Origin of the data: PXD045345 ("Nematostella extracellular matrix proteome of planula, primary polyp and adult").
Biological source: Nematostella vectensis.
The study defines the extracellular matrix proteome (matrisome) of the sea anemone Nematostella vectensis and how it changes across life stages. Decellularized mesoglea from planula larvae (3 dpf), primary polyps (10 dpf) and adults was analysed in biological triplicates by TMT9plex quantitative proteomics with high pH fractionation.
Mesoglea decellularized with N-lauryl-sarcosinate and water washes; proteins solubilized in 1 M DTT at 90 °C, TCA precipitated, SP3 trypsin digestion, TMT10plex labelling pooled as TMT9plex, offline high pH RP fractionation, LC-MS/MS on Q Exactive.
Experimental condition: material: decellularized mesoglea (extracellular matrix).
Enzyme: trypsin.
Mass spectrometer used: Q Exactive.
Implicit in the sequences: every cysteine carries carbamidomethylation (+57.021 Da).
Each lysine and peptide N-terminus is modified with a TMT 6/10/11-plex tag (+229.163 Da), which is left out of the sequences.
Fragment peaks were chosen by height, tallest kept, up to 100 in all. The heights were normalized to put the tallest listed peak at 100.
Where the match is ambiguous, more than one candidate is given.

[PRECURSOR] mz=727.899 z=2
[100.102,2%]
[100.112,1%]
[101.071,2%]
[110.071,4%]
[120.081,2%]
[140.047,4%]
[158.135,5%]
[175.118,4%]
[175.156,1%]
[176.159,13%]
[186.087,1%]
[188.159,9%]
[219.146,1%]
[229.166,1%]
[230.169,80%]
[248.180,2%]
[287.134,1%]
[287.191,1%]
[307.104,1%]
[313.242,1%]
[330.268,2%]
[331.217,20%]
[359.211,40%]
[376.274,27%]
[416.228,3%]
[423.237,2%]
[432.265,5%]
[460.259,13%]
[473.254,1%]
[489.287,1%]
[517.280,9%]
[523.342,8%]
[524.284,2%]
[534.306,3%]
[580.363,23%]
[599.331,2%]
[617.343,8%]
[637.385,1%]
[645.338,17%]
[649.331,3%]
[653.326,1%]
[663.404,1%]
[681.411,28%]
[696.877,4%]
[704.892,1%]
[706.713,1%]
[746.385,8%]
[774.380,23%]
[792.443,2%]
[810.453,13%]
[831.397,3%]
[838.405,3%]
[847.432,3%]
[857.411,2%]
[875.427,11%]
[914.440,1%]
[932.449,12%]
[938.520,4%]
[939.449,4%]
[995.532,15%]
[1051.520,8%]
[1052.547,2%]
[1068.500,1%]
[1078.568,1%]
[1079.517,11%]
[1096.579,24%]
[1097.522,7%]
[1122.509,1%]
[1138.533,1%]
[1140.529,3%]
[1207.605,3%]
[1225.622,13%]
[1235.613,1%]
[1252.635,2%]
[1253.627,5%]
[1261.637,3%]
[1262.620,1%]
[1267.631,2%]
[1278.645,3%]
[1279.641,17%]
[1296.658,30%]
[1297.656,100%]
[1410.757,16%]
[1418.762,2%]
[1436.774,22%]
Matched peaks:
376.274: y1 +K
523.342: y2 +F
580.363: y3 +G
681.411: y4 +T
810.453: y5 +E
995.532: y7 +GQ
1096.579: y8 +T
359.211: b1 +E
460.259: b2 +T
517.280: b3 +G
645.338: b4 +Q
774.380: b5 +E
875.427: b6 +T
932.449: b7 +G
1079.517: b8 +F
663.404: y4-18
792.443: y5-18
1078.568: y8-18
857.411: b6-18
914.440: b7-18
331.217: a1
432.265: a2
489.287: a3
617.343: a4
746.385: a5
847.432: a6
1051.520: a8
186.087: int. GQ
287.134: int. TGQ
101.071: immonium Q
120.081: immonium F
230.169: cleaved tag
Match: ETGQETGFK - secure
PTMs: only the fixed ones
Share of listed intensity explained: 56%
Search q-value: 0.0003
Protein: FAD-dependent oxidoreductase (NEMVEDRAFT_v1g89573, A7RQ00)
Protein positions: 80-88
Observed mass: 1453.783 Da
Order taken from the database: none